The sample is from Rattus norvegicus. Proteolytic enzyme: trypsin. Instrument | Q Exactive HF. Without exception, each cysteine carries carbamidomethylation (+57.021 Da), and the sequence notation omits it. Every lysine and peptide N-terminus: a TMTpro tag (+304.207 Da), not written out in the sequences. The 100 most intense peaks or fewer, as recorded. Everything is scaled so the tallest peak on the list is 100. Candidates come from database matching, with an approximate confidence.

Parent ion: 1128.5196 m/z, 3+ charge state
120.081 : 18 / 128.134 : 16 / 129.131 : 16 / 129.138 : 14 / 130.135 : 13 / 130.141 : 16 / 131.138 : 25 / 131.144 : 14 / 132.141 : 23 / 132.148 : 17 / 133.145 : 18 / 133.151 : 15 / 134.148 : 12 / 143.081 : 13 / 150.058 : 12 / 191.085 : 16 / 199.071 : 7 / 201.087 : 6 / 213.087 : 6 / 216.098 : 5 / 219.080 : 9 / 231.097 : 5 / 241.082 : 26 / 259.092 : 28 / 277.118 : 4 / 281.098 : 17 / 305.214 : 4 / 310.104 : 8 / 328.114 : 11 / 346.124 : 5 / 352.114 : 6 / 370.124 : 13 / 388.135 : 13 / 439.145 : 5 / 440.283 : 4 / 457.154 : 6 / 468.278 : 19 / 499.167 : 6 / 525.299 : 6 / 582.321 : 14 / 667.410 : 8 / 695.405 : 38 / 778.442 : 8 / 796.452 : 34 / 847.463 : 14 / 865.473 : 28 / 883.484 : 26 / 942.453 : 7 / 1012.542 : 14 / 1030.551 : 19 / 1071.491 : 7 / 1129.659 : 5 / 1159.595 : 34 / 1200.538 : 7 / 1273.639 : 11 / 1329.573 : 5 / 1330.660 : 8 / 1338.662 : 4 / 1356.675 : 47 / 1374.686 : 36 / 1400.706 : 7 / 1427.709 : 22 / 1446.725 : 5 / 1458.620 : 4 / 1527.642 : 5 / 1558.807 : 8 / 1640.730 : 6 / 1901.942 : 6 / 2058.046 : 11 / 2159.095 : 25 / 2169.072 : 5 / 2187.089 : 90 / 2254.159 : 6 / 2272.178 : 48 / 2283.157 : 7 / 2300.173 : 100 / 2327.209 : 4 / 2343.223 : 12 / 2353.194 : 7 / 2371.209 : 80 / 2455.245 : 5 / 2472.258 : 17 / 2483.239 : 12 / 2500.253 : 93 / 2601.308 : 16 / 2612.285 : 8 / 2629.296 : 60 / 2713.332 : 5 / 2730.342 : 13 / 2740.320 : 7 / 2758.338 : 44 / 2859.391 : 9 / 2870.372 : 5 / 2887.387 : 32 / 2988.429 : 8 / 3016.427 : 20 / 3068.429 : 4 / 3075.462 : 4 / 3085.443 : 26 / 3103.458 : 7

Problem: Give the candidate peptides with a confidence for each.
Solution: YGGITSFENTAIEVDREIAEEEEESMM
Est. probability: 0.99

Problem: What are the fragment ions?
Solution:
- y1 +M, 150.058
- y2 +M, 281.098
- b1 +Y, 468.278
- b2 +G, 525.299
- b3 +G, 582.321
- b4 +I, 695.405
- b5 +T, 796.452
- b6 +S, 883.484
- b7 +F, 1030.551
- b8 +E, 1159.595
- b9 +N, 1273.639
- b10 +T, 1374.686
- b12 +AI, 1558.807
- b15 +EVD, 1901.942
- b16 +R, 2058.046
- b17 +E, 2187.089
- b18 +I, 2300.173
- b19 +A, 2371.209
- b20 +E, 2500.253
- b21 +E, 2629.296
- b22 +E, 2758.338
- b23 +E, 2887.387
- b24 +E, 3016.427
- b25 +S, 3103.458
- b5-H2O, 778.442
- b6-H2O, 865.473
- b7-H2O, 1012.542
- b10-H2O, 1356.675
- b11-H2O, 1427.709
- b17-H2O, 2169.072
- b18-NH3, 2283.157
- b19-H2O, 2353.194
- b20-NH3, 2483.239
- b21-NH3, 2612.285
- b22-H2O, 2740.320
- b23-NH3, 2870.372
- b25-H2O, 3085.443
- a1, 440.283
- a4, 667.410
- a17, 2159.095
- a18, 2272.178
- a19, 2343.223
- a20, 2472.258
- a21, 2601.308
- a22, 2730.342
- a23, 2859.391
- a24, 2988.429
- a25, 3075.462
- internal SM-CO, 191.085
- internal AE, 201.087
- internal NT, 216.098
- internal SM, 219.080
- internal EE-CO, 231.097
- internal EE-H2O, 241.082
- internal EE, 259.092
- internal FE, 277.118
- internal EES-H2O, 328.114
- internal EES, 346.124
- internal EEE-H2O, 370.124
- internal EEE, 388.135
- Imm-F, 120.081
- whole tag, 305.214
- reporter ion, 128.134
- reporter ion, 129.131
- reporter ion, 129.138
- reporter ion, 130.135
- reporter ion, 130.141
- reporter ion, 131.138
- reporter ion, 131.144
- reporter ion, 132.141
- reporter ion, 132.148
- reporter ion, 133.145
- reporter ion, 133.151
- reporter ion, 134.148

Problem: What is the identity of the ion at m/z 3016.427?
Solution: The peak at m/z 3016.427 is b24: the first 24 residues (YGGITSFENTAIEVDREIAEEEEE), charge 1+.

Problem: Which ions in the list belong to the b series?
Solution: b1, b2, b3, b4, b5, b6, b7, b8, b9, b10, b12, b15, b16, b17, b18, b19, b20, b21, b22, b23, b24 and b25.

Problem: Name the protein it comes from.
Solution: Sodium-dependent proline transporter (Slc6a7, P28573), residues 611 to 637.

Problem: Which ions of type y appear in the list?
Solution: y1 and y2.